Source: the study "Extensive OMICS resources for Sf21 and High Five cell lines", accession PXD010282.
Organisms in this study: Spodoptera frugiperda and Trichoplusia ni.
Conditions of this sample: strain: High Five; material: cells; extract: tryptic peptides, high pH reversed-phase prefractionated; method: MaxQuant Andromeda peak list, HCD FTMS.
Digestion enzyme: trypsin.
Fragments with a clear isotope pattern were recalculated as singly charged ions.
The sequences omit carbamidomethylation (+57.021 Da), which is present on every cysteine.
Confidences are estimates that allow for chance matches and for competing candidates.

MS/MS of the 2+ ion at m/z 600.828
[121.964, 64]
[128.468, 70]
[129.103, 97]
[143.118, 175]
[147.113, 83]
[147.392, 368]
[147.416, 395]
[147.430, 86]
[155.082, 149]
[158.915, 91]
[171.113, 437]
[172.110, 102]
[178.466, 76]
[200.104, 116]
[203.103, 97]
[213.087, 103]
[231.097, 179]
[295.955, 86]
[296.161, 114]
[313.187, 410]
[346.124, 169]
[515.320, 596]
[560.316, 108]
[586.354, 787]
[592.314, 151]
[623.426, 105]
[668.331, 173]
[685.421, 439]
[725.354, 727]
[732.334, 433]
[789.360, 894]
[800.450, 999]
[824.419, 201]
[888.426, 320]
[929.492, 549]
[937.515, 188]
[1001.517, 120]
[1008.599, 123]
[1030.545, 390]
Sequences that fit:
* VATEDVAPTVAK	0.99
Explained intensity: 50%
Species: Trichoplusia ni
Order not fixed by the main ion series: V1-A2, P8-A11
Explained peaks:
147.113 → y1+
515.320 → y5+
586.354 → y6+
685.421 → y7+
800.450 → y8+
929.492 → y9+
1030.545 → y10+
171.113 → b2+
129.103 → y1-H2O+
668.331 → b7-H2O+
143.118 → a2+
592.314 → precursor-NH3++
203.103 → int TE-CO
213.087 → int TE-H2O
231.097 → int TE
346.124 → int TED